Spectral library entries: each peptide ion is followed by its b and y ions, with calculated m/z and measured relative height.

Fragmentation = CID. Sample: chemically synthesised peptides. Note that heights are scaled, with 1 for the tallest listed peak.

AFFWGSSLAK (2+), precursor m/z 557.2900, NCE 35
{218.150, 0.05} = y2
{219.113, 0.27} = b2
{331.234, 0.03} = y3
{366.181, 0.32} = b3
{418.266, 0.06} = y4
{448.237, 0.79} = y8 2+
{505.298, 0.09} = y5
{521.771, 0.04} = y9 2+
{552.261, 0.05} = b4
{562.320, 0.10} = y6
{609.282, 0.07} = b5
{696.314, 0.03} = b6
{748.399, 0.69} = y7
{895.467, 1.00} = y8
{896.430, 0.23} = b8
{967.467, 0.10} = b9

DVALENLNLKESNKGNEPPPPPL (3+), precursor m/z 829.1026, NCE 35
{286.140, 0.04} = b3
{326.207, 0.11} = y3
{399.224, 0.01} = b4
{423.260, 0.16} = y4
{520.313, 0.06} = y5
{528.266, 0.02} = b5
{580.309, 0.03} = y11 2+
{617.366, 0.43} = y6
{623.825, 0.02} = y12 2+
{642.309, 0.03} = b6
{663.849, 0.01} = b12 2+
{688.346, 0.13} = y13 2+
{720.870, 0.11} = b13 2+
{746.408, 0.05} = y7
{752.394, 0.07} = y14 2+
{755.393, 0.06} = b7
{784.918, 0.08} = b14 2+
{808.936, 0.04} = y15 2+
{813.428, 0.02} = b15 2+
{865.957, 0.07} = y16 2+
{869.436, 0.02} = b8
{870.450, 0.07} = b16 2+
{917.473, 0.10} = y9
{934.971, 1.00} = b17 2+
{979.521, 0.11} = y18 2+
{982.520, 0.06} = b9
{983.497, 0.13} = b18 2+
{1032.024, 0.18} = b19 2+
{1044.042, 0.20} = y19 2+
{1045.568, 0.11} = y10
{1080.550, 0.33} = b20 2+
{1100.584, 0.10} = y20 2+
{1110.615, 0.01} = b10
{1129.077, 0.13} = b21 2+
{1136.103, 0.20} = y21 2+
{1159.611, 0.02} = y11
{1177.603, 0.03} = b22 2+

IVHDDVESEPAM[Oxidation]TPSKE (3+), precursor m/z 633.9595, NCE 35
{276.155, 0.02} = y2
{363.187, 0.01} = y3
{390.184, 0.01} = y7 2+
{404.695, 0.03} = b7 2+
{438.710, 1.00} = y8 2+
{448.211, 0.04} = b8 2+
{460.240, 0.16} = y4
{512.733, 0.35} = b9 2+
{546.747, 0.07} = y10 2+
{561.288, 0.15} = y5
{580.273, 0.03} = b5
{596.778, 0.11} = b11 2+
{611.269, 0.03} = y11 2+
{670.295, 0.10} = b12 2+
{679.341, 0.04} = b6
{708.323, 0.06} = y6
{720.819, 0.28} = b13 2+
{769.346, 0.02} = b14 2+
{779.360, 0.06} = y7
{808.384, 0.15} = b7
{812.862, 0.08} = b15 2+
{844.359, 0.01} = y15 2+
{876.413, 0.83} = y8
{895.416, 0.07} = b8
{1005.456, 0.01} = y9
{1024.458, 0.40} = b9
{1092.488, 0.01} = y10

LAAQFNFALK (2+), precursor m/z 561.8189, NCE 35
{185.128, 0.20} = b2
{256.166, 0.10} = b3
{260.197, 0.07} = y2
{331.234, 0.07} = y3
{384.224, 0.16} = b4
{434.240, 0.08} = y7 2+
{469.758, 1.00} = y8 2+
{478.302, 0.09} = y4
{505.277, 0.11} = y9 2+
{531.293, 0.12} = b5
{592.345, 0.27} = y5
{645.336, 0.04} = b6
{739.414, 0.89} = y6
{792.404, 0.04} = b7
{863.441, 0.05} = b8
{867.472, 0.39} = y7
{938.509, 0.82} = y8
{976.525, 0.11} = b9
{1009.547, 0.09} = y9

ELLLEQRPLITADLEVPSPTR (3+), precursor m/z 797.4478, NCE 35
{356.218, 0.01} = b3
{373.219, 0.03} = y3
{460.251, 0.03} = y4
{546.824, 0.01} = b9 2+
{557.304, 0.93} = y5
{598.345, 0.02} = b5
{603.366, 0.05} = b10 2+
{653.890, 0.04} = b11 2+
{656.373, 0.22} = y6
{689.409, 0.04} = b12 2+
{726.403, 0.02} = b6
{746.922, 0.20} = b13 2+
{754.920, 0.04} = y14 2+
{785.415, 0.21} = y7
{803.464, 0.03} = b14 2+
{832.970, 0.03} = y15 2+
{867.985, 0.46} = b15 2+
{882.504, 0.04} = b7
{896.999, 0.04} = y16 2+
{898.499, 0.05} = y8
{917.520, 1.00} = b16 2+
{961.521, 0.08} = y17 2+
{966.046, 0.05} = b17 2+
{1009.562, 0.04} = b18 2+
{1013.526, 0.08} = y9
{1018.063, 0.08} = y18 2+
{1074.605, 0.07} = y19 2+
{1084.563, 0.03} = y10
{1092.641, 0.02} = b9
{1108.612, 0.02} = b20 2+
{1185.611, 0.03} = y11
{1205.725, 0.05} = b10

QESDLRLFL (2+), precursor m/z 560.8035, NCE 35
{258.108, 0.18} = b2
{279.170, 0.45} = y2
{345.140, 0.03} = b3
{392.254, 0.14} = y3
{421.722, 0.05} = b7 2+
{432.253, 0.14} = y7 2+
{460.167, 0.11} = b4
{495.256, 1.00} = b8 2+
{548.355, 0.33} = y4
{573.251, 0.03} = b5
{661.440, 0.79} = y5
{729.353, 0.09} = b6
{776.466, 0.17} = y6
{842.437, 0.15} = b7
{863.499, 0.59} = y7
{989.505, 0.05} = b8
{992.541, 0.03} = y8

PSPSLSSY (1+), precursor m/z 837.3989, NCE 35
{369.177, 0.02} = b4
{469.229, 0.01} = y4
{482.261, 0.14} = b5
{569.293, 0.14} = b6
{653.314, 1.00} = y6
{656.325, 0.24} = b7
{740.346, 0.06} = y7

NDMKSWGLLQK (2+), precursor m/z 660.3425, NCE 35
{230.077, 0.07} = b2
{275.171, 0.04} = y2
{361.118, 0.17} = b3
{388.255, 0.08} = y3
{416.240, 0.01} = y7 2+
{480.287, 0.05} = y8 2+
{489.213, 0.03} = b4
{501.340, 0.05} = y4
{523.260, 0.02} = b9 2+
{545.807, 1.00} = y9 2+
{558.361, 0.21} = y5
{576.245, 0.06} = b5
{587.290, 0.02} = b10 2+
{603.321, 0.11} = y10 2+
{744.440, 0.25} = y6
{762.324, 0.05} = b6
{819.345, 0.02} = b7
{831.472, 0.83} = y7
{932.429, 0.09} = b8
{959.567, 0.31} = y8
{1045.514, 0.10} = b9
{1090.608, 0.09} = y9
{1173.572, 0.09} = b10

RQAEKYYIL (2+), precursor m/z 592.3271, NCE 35
{245.186, 0.11} = y2
{285.167, 0.06} = b2
{356.204, 0.11} = b3
{388.706, 0.11} = b6 2+
{470.238, 0.43} = b7 2+
{485.247, 0.54} = b4
{514.277, 0.03} = y8 2+
{526.780, 1.00} = b8 2+
{613.342, 0.43} = b5
{699.408, 0.03} = y5
{776.405, 0.34} = b6
{939.468, 0.31} = b7